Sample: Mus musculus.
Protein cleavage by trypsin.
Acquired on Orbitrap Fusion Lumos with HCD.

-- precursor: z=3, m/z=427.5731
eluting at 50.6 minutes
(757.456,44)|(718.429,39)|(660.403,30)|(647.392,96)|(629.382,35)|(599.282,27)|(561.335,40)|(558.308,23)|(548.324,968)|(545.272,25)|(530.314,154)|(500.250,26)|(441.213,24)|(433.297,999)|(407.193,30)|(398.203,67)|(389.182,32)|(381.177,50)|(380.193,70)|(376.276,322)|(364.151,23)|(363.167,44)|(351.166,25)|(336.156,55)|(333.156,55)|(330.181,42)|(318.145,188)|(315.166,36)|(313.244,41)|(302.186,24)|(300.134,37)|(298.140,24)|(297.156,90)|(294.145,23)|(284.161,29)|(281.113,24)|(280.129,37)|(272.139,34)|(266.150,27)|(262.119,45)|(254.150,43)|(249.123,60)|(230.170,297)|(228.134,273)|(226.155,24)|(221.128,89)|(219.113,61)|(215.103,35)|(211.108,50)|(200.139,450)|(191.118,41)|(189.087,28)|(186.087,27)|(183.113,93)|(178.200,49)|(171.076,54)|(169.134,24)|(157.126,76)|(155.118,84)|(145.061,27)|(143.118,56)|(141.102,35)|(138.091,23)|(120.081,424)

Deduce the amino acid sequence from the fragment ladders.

The neutral mass calculated from the precursor m/z 427.5731 and charge 3+ is 1279.697 Da.

From the C-terminus, the y series, with water plus one proton (19.018) as its origin:
y1 376.276: +357.258 = K(+229.16)
y2 433.297: +57.021 = G
y3 548.324: +115.027 = D
y4 647.392: +99.068 = V
y5 718.429: +71.037 = A
Between the last y ion and the whole peptide (MH+): 562.28 = a stretch that the mass alone does not identify

b series, read from the N-terminus, starting from a proton (1.007):
b2 228.134: +227.127 = perhaps A + R, or L/I + N, or Q + V (order unknown)
b3 315.166: +87.032 = S

Joining the ladders at b 315.166 and y 718.429: 248.12 = perhaps F + T (order unknown)

Sequence with mass gaps: [227.127 Da]S[248.12 Da]AVDGK(tmt).

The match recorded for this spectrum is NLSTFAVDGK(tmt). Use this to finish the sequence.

Gap 227.127 -> NL (227.127)
Gap 248.12 -> TF (248.116)
Its calculated mass is 1279.698 Da, and the precursor gives 1279.697.

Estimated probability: 99%
Annotated peaks:
- 376.28: y1 +K(tmt)
- 433.30: y2 +G
- 548.32: y3 +D
- 647.39: y4 +V
- 718.43: y5 +A
- 228.13: b2 +NL
- 315.17: b3 +S
- 530.31: y3-H2O
- 266.15: y3-NH3^2+
- 629.38: y4-H2O
- 211.11: b2-NH3
- 297.16: b3-H2O
- 298.14: b3-NH3
- 398.20: b4-H2O
- 545.27: b5-H2O
- 200.14: a2
- 171.08: ST-H2O internal
- 189.09: ST internal
- 191.12: FA-CO internal
- 215.10: VD internal
- 219.11: FA internal
- 221.13: TF-CO internal
- 249.12: TF internal
- 318.15: STF-H2O internal
- 336.16: STF internal
- 407.19: STFA internal
- 120.08: imm F
- 230.17: intact tag